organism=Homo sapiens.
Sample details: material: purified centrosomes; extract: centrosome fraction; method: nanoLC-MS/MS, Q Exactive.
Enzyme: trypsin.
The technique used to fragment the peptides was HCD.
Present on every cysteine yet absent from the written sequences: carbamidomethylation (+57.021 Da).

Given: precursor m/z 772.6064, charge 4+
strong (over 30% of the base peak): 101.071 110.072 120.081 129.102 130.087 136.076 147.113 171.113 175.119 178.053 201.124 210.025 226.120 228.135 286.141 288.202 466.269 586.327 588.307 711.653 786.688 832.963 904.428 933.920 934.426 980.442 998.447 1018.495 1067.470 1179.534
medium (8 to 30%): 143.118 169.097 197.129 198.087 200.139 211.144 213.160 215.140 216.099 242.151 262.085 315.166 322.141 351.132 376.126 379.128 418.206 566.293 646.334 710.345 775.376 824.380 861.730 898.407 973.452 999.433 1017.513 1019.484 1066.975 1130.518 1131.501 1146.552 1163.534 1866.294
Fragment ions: 175.12 (y1); 466.27 (y8^2); 588.31 (y10^2); 710.35 (y12^2); 898.41 (y15^2); 933.92 (y16^2); 998.45 (y17^2); 1066.98 (y18^2); 711.65 (y18^3); 1179.53 (y20^2); 786.69 (y20^3); 824.38 (y21^3); 262.09 (b2); 376.13 (b3); 198.09 (b2-CH4SO); 101.07 (Imm-Q); 110.07 (Imm-H); 120.08 (Imm-F); 934.43 (y16^2+i)
Candidates, best first: {"M(+15.99)NNLQLPQHEAFNDEDEDRLSEISAR": 0.90}
Modifications: oxidation on M1 | Elemental formula: C127H199N39O49S | Intensity explained: 35% | Bonds covered: 12 of 25 | From protein: Nuclear protein MDM1 (MDM1, Q8TC05) | Position in protein: 663-688 | Taxon: Homo sapiens | Precursor neutral mass: 3086.396 Da | Residues the ladder does not order: M1-N2, L4-Q5, P7-Q8, F12-D14, E15-D16, E17-D18, R19-A25